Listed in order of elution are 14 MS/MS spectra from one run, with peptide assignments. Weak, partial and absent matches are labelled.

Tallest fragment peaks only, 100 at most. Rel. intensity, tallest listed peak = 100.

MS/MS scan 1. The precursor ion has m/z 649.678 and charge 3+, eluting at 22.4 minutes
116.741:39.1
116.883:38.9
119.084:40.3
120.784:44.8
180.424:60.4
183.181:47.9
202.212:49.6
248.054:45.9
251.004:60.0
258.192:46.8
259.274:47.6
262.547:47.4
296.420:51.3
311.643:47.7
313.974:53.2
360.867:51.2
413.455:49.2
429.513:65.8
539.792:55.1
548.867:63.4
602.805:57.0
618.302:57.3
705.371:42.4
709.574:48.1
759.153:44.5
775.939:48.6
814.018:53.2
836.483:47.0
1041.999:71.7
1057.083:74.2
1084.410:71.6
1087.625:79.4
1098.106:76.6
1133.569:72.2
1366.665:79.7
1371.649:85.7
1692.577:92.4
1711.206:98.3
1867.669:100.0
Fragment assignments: none made
ID: unknown

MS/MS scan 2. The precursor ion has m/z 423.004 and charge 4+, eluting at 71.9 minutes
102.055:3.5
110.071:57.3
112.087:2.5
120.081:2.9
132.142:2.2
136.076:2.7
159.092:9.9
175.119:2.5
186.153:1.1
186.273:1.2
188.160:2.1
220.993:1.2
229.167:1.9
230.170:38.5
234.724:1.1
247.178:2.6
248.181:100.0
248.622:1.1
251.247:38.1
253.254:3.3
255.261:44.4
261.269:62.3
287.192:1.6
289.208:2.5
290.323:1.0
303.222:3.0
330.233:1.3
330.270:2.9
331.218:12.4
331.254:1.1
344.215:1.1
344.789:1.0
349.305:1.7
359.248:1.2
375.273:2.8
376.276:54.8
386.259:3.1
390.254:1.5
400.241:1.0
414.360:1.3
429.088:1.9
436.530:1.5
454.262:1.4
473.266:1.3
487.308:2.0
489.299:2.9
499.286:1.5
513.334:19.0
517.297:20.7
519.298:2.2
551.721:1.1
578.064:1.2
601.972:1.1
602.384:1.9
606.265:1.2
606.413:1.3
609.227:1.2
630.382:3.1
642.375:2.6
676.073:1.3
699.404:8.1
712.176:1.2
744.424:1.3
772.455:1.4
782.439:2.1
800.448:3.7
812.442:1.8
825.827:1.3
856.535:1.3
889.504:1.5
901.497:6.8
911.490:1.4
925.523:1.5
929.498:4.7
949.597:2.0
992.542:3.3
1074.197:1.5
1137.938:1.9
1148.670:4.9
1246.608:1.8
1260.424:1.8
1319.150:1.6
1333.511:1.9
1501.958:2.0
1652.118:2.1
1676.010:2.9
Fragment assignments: none made
ID: none found

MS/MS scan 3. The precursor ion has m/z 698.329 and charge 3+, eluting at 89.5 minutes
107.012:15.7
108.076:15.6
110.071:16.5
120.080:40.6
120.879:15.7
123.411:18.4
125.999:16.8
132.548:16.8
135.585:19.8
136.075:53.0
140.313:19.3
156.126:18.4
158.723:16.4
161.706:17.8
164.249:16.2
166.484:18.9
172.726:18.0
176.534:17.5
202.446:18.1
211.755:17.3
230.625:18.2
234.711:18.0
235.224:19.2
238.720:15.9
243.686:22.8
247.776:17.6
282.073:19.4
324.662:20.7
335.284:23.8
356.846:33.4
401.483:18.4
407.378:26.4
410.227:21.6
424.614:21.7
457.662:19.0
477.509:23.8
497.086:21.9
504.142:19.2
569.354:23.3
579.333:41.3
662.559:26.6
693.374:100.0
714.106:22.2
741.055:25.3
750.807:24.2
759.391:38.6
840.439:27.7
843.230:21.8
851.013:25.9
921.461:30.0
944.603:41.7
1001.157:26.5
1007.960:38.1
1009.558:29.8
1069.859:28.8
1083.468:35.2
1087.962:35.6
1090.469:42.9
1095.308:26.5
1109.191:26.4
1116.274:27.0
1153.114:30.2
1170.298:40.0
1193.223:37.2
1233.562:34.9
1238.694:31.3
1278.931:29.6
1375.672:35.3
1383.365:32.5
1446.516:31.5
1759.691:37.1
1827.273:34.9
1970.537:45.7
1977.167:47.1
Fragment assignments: y11 (1090.469), b3 +(tmt)-SYV (579.333), b4 +N (693.374), b5 +F (840.439), immonium H (110.071), immonium F (120.080), immonium Y (136.075)
ID: (tmt)-SYVNFYSGSGC(cam)SSHVGR
Conf.: 0.55
Alternatives: anything else, 0.45

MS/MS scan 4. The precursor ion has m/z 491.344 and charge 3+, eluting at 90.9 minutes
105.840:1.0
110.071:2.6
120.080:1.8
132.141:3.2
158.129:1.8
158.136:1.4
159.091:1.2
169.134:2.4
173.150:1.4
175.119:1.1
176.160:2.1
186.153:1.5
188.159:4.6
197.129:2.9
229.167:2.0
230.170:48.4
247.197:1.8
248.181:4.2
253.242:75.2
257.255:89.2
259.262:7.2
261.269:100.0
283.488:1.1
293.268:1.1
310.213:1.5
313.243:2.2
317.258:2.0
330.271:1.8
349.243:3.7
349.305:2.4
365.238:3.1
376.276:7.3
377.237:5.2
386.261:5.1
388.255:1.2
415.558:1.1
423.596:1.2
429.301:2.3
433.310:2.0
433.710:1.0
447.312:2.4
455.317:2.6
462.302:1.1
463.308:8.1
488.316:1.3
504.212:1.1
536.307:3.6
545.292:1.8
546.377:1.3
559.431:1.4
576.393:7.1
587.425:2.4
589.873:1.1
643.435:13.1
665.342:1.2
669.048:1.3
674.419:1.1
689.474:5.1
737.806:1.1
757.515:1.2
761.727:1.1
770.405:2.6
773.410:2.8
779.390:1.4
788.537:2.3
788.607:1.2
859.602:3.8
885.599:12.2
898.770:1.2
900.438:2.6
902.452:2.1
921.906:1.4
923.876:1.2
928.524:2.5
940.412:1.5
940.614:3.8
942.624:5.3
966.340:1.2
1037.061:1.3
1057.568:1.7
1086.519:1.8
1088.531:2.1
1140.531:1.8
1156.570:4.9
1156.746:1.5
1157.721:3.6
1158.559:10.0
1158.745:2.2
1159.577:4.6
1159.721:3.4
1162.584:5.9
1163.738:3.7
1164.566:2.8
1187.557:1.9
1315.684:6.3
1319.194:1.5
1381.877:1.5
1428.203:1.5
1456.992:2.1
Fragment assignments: y1 +K(tmt) (376.276), y2 +S (463.308), y3 +I (576.393), y4 +L (689.474), y5 +V (788.537), y6 +P (885.599), b1 +(tmt)-K(tmt) (587.425), y5-17(2+) (386.261), a1 (559.431), intact tag (230.170)
ID: (tmt)-K(tmt)PVLISK(tmt)
Conf.: 0.90
Calculated mass: 1471.0106 Da

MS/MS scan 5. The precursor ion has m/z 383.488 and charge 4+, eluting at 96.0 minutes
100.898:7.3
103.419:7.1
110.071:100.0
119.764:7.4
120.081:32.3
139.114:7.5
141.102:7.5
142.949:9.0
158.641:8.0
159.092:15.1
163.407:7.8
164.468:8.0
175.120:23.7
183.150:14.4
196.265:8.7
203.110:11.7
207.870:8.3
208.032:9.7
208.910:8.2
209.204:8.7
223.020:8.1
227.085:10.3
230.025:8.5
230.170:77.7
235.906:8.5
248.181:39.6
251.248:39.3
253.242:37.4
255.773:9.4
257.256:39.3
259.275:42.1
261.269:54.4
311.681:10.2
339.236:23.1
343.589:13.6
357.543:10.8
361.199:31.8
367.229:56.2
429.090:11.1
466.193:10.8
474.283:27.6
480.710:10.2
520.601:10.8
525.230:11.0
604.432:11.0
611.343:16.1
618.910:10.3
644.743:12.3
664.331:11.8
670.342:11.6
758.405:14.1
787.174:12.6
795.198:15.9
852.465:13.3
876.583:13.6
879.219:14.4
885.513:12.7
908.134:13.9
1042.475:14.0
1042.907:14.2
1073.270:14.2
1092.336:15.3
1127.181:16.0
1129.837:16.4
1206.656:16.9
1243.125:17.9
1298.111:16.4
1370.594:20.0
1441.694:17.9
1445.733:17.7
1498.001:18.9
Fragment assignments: y1 +R (175.120), y2 +W (361.199), y3 +I (474.283), y4 +H (611.343), y5 +F (758.405), immonium H (110.071), immonium F (120.081), immonium W (159.092), intact tag (230.170)
ID: (tmt)-K(tmt)SVFHIWR
Conf.: 0.85
Alternatives: anything else, 0.15
Calculated mass: 1529.9236 Da

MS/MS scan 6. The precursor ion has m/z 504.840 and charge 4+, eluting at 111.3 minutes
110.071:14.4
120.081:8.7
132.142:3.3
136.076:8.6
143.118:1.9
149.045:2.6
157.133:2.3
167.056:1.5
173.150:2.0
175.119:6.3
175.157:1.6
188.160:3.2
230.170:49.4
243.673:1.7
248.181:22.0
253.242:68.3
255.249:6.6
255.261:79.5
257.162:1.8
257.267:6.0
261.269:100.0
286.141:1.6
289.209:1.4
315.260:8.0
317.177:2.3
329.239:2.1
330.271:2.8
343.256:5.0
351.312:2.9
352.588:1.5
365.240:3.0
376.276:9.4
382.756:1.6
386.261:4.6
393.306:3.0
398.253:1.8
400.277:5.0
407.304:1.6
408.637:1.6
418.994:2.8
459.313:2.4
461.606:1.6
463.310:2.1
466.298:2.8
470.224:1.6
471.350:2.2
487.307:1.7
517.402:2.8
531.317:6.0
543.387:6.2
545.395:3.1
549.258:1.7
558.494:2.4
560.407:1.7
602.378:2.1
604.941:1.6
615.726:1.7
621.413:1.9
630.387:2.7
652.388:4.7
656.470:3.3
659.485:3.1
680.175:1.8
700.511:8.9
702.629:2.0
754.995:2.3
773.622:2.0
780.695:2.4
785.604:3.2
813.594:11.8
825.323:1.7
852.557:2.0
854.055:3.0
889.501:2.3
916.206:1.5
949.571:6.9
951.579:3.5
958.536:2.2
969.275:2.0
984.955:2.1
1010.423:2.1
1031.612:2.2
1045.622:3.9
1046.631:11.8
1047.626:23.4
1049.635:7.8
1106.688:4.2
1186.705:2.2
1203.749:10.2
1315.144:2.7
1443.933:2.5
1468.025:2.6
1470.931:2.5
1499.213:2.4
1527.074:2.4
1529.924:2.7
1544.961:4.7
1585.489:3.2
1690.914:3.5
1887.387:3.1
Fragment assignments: y1 +K(tmt) (376.276), y3 +FE (652.388), y5 +PK(tmt) (1106.688), y6 +P (1203.749), y6(2+) (602.378), b1 +(tmt)-I (343.256), b2 +K(tmt) (700.511), b3 +I (813.594), b3(2+) (407.304), y2-18 (487.307), a1 (315.260), a3 (785.604), immonium F (120.081), intact tag (230.170)
ID: (tmt)-IK(tmt)IPPK(tmt)FEK(tmt)
Conf.: 0.80
Alternatives: anything else, 0.20

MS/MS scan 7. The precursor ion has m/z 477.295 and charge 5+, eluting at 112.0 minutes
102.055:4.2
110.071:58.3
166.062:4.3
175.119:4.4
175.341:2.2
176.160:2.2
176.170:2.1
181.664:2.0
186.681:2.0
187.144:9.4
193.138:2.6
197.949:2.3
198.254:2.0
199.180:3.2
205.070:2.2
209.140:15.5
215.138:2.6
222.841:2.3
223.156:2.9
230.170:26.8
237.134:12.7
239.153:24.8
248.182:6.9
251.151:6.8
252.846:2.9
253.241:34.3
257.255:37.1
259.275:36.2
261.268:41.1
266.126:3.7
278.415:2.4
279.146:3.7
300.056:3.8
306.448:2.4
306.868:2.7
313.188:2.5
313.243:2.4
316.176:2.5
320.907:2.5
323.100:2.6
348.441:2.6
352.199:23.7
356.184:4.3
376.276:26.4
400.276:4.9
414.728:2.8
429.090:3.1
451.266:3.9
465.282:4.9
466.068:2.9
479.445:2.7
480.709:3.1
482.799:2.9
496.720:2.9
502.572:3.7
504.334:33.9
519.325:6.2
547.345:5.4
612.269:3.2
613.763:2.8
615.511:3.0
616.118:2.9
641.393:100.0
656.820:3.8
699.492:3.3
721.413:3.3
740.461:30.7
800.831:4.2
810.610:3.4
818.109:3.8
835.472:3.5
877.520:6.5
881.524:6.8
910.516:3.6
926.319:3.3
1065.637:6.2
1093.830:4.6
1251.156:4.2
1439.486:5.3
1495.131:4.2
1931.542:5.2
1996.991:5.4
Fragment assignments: y1 +K(tmt) (376.276), y2 +Q (504.334), y3 +H (641.393), y4 +V (740.461), y5 +H (877.520), b4(2+) (482.799), b5 +T (1065.637), int TIH (352.199), int TIHV (451.266), int ITIH (465.282), immonium E (102.055), immonium H (110.071), intact tag (230.170)
ID: (tmt)-TK(tmt)FETLITIHVHQK(tmt)
Conf.: 0.95
Calculated mass: 2381.4403 Da

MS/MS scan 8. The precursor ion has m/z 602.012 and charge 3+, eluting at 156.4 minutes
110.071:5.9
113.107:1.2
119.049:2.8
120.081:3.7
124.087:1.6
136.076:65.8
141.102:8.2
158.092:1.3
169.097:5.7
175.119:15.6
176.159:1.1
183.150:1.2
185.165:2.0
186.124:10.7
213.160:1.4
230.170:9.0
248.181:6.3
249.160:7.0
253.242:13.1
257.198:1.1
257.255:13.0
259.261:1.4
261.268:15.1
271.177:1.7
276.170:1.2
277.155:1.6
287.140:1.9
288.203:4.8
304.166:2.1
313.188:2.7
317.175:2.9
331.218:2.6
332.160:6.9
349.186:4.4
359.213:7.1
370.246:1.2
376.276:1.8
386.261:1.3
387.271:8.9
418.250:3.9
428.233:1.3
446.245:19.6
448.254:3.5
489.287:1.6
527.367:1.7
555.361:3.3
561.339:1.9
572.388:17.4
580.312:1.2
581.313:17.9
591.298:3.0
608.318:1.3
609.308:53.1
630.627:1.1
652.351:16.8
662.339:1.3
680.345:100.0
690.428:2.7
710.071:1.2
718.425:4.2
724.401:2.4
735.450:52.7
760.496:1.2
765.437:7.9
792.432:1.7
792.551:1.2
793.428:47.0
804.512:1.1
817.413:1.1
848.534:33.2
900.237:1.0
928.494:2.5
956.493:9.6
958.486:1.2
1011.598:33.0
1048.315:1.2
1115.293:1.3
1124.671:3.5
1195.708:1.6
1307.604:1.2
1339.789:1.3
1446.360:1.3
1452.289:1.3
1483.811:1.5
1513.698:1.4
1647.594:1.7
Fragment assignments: none made
ID: no confident match

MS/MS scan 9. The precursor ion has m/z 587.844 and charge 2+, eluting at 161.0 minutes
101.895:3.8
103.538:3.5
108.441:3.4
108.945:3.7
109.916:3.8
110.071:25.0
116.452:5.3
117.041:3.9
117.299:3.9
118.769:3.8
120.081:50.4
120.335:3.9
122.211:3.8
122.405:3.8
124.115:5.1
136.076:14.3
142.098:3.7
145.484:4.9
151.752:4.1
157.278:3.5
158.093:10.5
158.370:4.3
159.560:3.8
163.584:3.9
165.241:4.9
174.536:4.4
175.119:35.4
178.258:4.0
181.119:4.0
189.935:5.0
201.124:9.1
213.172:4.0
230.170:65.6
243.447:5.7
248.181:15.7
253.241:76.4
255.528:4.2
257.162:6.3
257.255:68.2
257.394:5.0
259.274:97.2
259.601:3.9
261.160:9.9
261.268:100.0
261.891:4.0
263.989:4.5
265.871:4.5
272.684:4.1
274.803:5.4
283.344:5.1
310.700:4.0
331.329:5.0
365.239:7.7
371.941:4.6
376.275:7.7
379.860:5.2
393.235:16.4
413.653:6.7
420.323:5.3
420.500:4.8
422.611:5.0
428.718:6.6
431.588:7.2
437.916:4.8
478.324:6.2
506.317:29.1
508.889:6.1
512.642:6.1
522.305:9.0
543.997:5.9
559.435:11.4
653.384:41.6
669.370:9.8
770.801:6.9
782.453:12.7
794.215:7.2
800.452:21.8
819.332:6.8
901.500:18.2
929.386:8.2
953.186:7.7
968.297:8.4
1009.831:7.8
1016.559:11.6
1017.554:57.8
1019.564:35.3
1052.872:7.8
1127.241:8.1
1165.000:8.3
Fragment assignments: y1 +R (175.119), y4 +FTV (522.305), y5 +F (669.370), y6 +L (782.453), b1 +(tmt)-Y (393.235), b2 +L (506.317), b3 +F (653.384), b4 +F (800.452), b5 +T (901.500), y1-17 (158.093), y2-17 (257.162), a1 (365.239), a2 (478.324), immonium F (120.081), immonium Y (136.076), intact tag (230.170)
ID: (tmt)-YLFFTVR
Conf.: 0.85
Alternatives: anything else, 0.15
Calculated mass: 1173.6749 Da

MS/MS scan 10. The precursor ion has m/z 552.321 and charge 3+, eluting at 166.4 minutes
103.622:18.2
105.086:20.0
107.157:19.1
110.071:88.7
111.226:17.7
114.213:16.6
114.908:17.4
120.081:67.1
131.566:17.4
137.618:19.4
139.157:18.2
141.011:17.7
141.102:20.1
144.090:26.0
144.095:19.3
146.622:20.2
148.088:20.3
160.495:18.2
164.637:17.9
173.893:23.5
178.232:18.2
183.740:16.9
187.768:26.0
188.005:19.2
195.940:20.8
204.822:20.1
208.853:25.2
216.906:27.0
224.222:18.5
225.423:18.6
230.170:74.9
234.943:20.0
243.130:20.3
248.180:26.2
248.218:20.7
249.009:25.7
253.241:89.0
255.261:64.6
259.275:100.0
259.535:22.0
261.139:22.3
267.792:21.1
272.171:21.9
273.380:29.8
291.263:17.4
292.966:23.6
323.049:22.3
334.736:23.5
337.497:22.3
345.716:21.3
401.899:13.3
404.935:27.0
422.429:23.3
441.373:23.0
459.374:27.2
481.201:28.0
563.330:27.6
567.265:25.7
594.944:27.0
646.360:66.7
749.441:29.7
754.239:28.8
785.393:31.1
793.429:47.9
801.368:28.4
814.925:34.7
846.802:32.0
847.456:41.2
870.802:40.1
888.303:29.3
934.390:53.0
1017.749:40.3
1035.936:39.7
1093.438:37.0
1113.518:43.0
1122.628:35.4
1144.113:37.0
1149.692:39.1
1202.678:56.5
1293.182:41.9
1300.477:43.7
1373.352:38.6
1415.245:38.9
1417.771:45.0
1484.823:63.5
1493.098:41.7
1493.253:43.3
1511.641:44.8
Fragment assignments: none made
ID: unidentified

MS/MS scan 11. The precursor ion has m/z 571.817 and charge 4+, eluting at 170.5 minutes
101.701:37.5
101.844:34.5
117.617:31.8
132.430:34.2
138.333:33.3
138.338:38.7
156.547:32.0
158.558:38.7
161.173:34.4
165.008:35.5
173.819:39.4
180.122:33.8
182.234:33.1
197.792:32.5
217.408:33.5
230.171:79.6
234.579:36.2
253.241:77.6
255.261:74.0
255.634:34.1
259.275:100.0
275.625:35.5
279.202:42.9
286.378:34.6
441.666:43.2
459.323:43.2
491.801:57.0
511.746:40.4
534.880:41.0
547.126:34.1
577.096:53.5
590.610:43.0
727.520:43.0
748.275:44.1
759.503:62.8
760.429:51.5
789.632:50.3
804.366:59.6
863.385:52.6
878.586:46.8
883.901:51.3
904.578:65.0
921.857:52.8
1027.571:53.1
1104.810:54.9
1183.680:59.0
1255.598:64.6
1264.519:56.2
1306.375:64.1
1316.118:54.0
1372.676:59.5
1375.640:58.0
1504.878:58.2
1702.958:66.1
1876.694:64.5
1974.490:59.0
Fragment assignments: none made
ID: unknown

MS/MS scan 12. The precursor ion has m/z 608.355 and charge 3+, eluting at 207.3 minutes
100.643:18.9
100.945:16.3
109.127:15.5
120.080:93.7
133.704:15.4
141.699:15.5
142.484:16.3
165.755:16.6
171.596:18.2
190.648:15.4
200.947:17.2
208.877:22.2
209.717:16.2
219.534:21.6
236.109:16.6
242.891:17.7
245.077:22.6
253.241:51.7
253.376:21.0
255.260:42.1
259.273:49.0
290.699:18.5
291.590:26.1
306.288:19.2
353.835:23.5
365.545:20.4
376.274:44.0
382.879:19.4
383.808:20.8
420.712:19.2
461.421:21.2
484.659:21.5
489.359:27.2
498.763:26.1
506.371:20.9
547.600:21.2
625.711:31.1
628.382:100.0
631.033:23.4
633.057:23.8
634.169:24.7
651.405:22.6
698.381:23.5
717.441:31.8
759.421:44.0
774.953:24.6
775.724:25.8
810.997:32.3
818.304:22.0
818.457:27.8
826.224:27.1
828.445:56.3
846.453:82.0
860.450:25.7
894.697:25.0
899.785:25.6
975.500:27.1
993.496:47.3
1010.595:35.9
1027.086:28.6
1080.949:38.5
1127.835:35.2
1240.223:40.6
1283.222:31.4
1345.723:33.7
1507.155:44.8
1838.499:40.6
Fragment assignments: y1 +K(tmt) (376.274), y2 +L (489.359), y4 +NN (717.441), b4 (628.382), b5 +M (759.421), b6 +S (846.453), b6-18 (828.445), a6 (818.457), immonium F (120.080)
ID: (tmt)-LLGDMSFLNNLK(tmt)
Conf.: 0.90
Calculated mass: 1822.0428 Da

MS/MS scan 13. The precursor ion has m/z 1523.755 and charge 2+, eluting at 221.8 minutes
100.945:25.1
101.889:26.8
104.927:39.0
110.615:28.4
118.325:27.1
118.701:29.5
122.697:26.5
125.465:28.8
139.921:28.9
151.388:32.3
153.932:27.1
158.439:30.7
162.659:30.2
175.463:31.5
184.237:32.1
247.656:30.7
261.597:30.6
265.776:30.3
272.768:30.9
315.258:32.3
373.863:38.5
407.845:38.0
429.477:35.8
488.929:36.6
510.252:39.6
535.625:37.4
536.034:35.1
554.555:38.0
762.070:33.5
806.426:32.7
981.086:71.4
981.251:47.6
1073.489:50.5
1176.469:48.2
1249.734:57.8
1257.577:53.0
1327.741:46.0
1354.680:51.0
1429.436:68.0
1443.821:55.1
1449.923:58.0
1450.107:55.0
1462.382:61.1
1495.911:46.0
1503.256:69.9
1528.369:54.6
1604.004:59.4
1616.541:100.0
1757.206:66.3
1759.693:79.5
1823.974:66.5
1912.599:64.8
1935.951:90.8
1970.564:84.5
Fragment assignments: none made
ID: no reliable match

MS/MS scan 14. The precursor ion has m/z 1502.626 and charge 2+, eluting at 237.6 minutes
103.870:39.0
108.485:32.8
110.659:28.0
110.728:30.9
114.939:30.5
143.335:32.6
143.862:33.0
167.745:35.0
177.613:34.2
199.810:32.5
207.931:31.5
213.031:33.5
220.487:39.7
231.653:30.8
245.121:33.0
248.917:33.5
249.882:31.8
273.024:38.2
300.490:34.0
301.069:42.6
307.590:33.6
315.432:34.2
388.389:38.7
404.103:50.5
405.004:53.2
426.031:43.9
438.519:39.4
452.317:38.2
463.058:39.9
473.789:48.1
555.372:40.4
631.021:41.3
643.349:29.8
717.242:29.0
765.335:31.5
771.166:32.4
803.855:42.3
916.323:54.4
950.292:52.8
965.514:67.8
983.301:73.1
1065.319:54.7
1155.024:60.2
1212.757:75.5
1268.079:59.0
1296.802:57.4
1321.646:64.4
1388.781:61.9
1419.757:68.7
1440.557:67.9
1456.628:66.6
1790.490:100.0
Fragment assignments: none made
ID: unidentified

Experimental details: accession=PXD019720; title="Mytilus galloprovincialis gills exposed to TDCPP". Organism of origin: Mytilus galloprovincialis. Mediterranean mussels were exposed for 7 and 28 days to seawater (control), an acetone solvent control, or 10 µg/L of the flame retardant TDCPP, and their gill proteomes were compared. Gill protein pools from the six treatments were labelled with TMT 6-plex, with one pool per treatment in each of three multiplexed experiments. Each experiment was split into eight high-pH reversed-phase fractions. The sample: run type: fraction series; material: gills; mixed conditions: control, solvent control (acetone) and TDCPP 10 µg/L at 7 and 28 days; extract: high pH reversed-phase peptide fraction; fraction: fraction 8. Digestion was done with trypsin. Spectrometer: LTQ Orbitrap Elite.